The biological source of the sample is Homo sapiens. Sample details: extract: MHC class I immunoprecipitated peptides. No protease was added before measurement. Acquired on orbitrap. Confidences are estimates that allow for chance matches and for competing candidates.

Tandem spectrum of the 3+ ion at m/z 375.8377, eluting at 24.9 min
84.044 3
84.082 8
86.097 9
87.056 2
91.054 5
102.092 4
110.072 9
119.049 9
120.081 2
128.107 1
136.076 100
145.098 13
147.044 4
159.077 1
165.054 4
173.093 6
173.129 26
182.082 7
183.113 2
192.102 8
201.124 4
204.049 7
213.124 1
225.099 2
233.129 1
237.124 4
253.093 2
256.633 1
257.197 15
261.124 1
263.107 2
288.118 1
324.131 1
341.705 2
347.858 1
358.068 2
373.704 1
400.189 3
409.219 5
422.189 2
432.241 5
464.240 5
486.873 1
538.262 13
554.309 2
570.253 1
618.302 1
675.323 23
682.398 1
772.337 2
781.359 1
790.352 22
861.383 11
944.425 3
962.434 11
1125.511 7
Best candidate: YTADHERAY
Confidence: 0.99
Modifications: none
Calculated mass: 1124.4887 Da
Precursor error: +2.3 ppm
Explained intensity: 62%
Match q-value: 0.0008
Species: Homo sapiens
Precursor neutral mass: 1124.491 Da
Residues whose order the peaks leave open: R7-A8
Peak labels:
84.044 immonium E-H2O
110.072 immonium H
136.076 immonium Y
145.098 int. TA-CO
173.093 int. TA
182.082 y1
225.099 int. DH-CO
237.124 a2
253.093 int. DH
261.124 y4-NH3^2+
288.118 int. TAD
324.131 int. ADH
409.219 y3
422.189 y7-H2O^2+
538.262 y4
675.323 y5
772.337 y6-H2O
790.352 y6
861.383 y7
944.425 b8
962.434 y8